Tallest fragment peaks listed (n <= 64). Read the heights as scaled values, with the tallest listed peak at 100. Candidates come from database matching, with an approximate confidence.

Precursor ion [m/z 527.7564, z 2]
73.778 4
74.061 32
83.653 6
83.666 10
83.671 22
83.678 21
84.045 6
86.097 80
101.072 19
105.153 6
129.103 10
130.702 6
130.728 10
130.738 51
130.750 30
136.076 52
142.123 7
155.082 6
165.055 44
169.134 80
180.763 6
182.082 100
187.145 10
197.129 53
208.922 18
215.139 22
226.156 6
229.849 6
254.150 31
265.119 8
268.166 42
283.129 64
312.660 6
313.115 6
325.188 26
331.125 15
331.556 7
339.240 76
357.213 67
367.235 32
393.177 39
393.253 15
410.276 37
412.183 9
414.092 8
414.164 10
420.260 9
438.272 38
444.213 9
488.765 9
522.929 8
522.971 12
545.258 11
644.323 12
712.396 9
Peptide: ITNDTVQTY
Match confidence: secure, 99%
PTMs: none
Formula: C45H71N11O18
Monoisotopic mass: 1053.4979 Da
Mass error: +0.4 ppm
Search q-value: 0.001
Organism: Homo sapiens
Precursor neutral mass: 1053.498 Da
Residues whose order the peaks leave open: I1-T2, N3-D4
Ions assigned:
- 182.082: y1
- 86.097: imm L/I
- 283.129: y2
- 197.129: b2-H2O
- 136.076: imm Y
- 393.177: y3-H2O
- 74.061: imm T
- 215.139: b2
- 101.072: imm Q
- 331.125: int. TND
- 644.323: b6
- 545.258: b5
- 187.145: a2
- 444.213: b4
- 265.119: y2-H2O
- 313.115: int. TND-H2O
- 84.045: imm Q-NH3

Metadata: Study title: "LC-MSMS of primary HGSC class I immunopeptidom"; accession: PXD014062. The sample originates from Homo sapiens. Sample details: material: ovarian tumor tissue; clinical group: high-grade serous ovarian carcinoma; extract: MHC class I immunoprecipitated peptides (W6/32). Note that the peptides were measured with no protease digestion. Instrument of acquisition: Q Exactive HF.